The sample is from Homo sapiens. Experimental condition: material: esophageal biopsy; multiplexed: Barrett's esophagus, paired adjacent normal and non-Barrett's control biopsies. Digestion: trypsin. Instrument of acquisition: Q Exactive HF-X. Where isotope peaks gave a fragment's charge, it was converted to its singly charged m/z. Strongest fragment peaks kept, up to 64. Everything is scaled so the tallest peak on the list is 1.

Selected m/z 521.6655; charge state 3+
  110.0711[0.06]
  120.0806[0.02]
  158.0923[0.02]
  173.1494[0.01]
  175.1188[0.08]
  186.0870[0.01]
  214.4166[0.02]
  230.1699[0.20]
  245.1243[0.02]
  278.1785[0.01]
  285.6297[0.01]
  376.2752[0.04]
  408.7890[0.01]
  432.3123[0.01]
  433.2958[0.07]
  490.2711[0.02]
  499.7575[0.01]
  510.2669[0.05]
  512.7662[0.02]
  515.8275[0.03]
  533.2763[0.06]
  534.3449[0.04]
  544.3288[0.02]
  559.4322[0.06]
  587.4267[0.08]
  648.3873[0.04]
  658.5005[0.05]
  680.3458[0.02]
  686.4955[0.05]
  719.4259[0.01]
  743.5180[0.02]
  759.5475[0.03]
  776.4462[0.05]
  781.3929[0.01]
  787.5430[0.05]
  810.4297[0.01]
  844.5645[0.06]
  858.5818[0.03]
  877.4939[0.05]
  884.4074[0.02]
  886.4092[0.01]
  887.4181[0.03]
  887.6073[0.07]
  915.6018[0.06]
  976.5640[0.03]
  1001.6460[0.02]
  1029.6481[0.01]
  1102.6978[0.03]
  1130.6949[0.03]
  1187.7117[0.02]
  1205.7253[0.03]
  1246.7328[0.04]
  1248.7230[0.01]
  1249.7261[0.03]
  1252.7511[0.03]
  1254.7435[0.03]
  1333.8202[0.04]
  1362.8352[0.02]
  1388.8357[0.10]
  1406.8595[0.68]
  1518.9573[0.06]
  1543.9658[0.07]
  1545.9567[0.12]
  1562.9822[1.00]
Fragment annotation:
y1 +K(tmt)	376.2752
y2 +G	433.2958
y3 +T	534.3449
y4 +N	648.3873
y5 +A	719.4259
y6 +G	776.4462
y7 +T	877.4939
y8 +V	976.5640
b1 +(tmt)-K(tmt)	587.4267
b2 +V	686.4955
b3 +T	787.5430
b4 +G	844.5645
b5 +A	915.6018
b6 +N	1029.6481
b7 +T	1130.6949
b8 +G	1187.7117
a1	559.4322
a2	658.5005
a3	759.5475
a5	887.6073
a6	1001.6460
a7	1102.6978
parent	1562.9822
intact tag	230.1699
Proposed peptide: (tmt)-K(tmt)VTGANTGK(tmt) [secure, 99%]
PTMs: a TMT 6/10/11-plex tag on the N-terminus, a TMT 6/10/11-plex tag on K1 and a TMT 6/10/11-plex tag on K9
Chemical formula: C60[13C]12H126N15[15N]3O19
Monoisotopic mass: 1561.9760 Da
Precursor error: -0.9 ppm
Bonds covered: 8 of 8
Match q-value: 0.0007
Measured neutral mass: 1561.975 Da
Order not fixed by the main ion series: none